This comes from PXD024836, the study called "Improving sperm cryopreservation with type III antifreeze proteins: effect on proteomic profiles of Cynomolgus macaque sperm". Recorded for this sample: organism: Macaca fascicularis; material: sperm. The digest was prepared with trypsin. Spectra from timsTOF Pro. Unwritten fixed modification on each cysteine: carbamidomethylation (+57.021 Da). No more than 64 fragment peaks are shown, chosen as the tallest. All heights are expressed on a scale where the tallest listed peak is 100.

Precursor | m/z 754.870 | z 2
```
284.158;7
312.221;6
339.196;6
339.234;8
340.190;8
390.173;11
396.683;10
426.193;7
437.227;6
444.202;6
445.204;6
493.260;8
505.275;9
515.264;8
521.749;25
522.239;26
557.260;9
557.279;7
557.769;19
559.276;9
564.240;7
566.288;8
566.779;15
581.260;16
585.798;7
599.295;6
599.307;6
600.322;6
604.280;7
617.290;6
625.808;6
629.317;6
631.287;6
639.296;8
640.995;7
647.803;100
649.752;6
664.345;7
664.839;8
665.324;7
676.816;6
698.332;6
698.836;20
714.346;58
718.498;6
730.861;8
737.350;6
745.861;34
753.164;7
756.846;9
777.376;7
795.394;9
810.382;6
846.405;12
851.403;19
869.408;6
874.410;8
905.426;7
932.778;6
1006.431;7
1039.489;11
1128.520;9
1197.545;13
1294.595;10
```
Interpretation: LTPASSTHPNLHAY
Assignment confidence: 99%
Modifications: none | Observed mass: 1507.725 Da | Specificity: one end was not made by the enzyme | Residues whose order the peaks leave open: A4-S5, N10-L11, H12-A13
Assigned peaks: 390.17 = y3 | 444.20 = int(PASST) | 557.28 = b6 | 581.26 = int(PASSTH) | 599.30 = y11++ | 617.29 = y5 | 639.30 = y12-NH3++ | 647.80 = y12++ | 664.35 = b13++ | 698.33 = y13++ | 714.35 = y6 | 745.86 = precursor-H2O++ | 777.38 = b8-H2O | 795.39 = b8 | 851.40 = y7 | 1039.49 = y9 | 1197.55 = y11 | 1294.60 = y12